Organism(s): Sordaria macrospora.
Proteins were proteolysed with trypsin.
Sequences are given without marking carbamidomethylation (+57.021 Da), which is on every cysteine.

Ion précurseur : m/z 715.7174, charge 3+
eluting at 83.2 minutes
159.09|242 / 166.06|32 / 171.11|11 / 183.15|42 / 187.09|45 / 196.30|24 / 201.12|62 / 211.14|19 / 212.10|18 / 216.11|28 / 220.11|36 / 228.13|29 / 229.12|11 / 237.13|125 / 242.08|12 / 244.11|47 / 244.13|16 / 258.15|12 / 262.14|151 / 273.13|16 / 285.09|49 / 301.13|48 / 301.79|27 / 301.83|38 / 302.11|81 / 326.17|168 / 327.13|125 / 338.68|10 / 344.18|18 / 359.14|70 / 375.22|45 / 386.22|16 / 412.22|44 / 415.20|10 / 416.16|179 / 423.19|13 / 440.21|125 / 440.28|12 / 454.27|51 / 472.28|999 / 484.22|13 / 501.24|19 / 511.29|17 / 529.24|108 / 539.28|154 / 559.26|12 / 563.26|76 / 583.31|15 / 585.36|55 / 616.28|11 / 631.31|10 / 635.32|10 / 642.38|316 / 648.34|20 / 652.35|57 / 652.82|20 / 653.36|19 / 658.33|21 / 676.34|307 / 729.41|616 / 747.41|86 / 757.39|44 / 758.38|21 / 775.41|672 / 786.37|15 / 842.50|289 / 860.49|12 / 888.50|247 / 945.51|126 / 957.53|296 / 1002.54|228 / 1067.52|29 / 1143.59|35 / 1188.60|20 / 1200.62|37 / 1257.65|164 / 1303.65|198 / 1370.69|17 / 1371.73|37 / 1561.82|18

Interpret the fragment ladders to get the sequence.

Precursor: m/z 715.7174; charge: 3+; neutral mass: 2144.130 Da.

y series, read from the C-terminus, starting from water plus a proton (19.018):
y2 262.14: +243.12 = a gap that could be D + K, or R + S
y3 375.22: +113.08 = L/I
y4 472.28: +97.06 = P
y5 585.36: +113.08 = L/I
y6 642.38: +57.02 = G
y7 729.41: +87.03 = S
y8 842.50: +113.09 = L/I
y9 957.53: +115.03 = D
y10 1143.59: +186.06 = W
y11 1200.62: +57.03 = G
y12 1257.65: +57.03 = G
Taking the last y ion from MH+ leaves 887.49 = a gap that this step does not resolve

The b ions, taken from the N-terminus, build up from a proton (1.007):
b2 237.13: +236.12 = a gap that could be H + V
b ion 563.26: +326.13 = a gap consistent with Y + Y
b ion 676.34: +113.08 = L/I
b ion 775.41: +99.07 = V
b ion 888.50: +113.09 = L/I
b ion 945.51: +57.01 = G
b ion 1002.54: +57.03 = G
b ion 1303.65: +301.11 = a gap that could be D + W

Combined: <236.12><326.13>LVLGGWDLSGLPL<243.12>. These steps give only the mass of each gap. L is written for L/I.

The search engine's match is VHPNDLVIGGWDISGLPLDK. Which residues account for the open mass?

VH weighs 236.127, for the gap of 236.12.
PND weighs 326.123, for the gap of 326.13.
DK weighs 243.122, for the gap of 243.12.
Calculated mass 2144.127 Da; observed 2144.130 Da.

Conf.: secure
Fragment ions:
int. IG 171.11
int. LP-CO 183.15
int. IS 201.12
int. LP 211.14
int. PN 212.10
int. GW-CO 216.11
int. IGG 228.13
int. DL 229.12
b2+ 237.13
int. GW 244.11
y2-H2O+ 244.13
int. ISG 258.15
y2+ 262.14
int. GGW 301.13
int. WD 302.11
int. PLD 326.17
int. PND 327.13
b6++ 338.68
int. GWD 359.14
y3+ 375.22
int. GGWD 416.16
int. PNDL 440.21
y4-H2O+ 454.27
y4+ 472.28
int. PNDLV 539.28
b5+ 563.26
y5+ 585.36
y6+ 642.38
a6+ 648.34
b6-H2O+ 658.33
b6+ 676.34
y7+ 729.41
a7+ 747.41
b7-H2O+ 757.39
b7-NH3+ 758.38
b7+ 775.41
y8+ 842.50
b8+ 888.50
b9+ 945.51
y9+ 957.53
b10+ 1002.54
y10+ 1143.59
b11+ 1188.60
y11+ 1200.62
y12+ 1257.65
b12+ 1303.65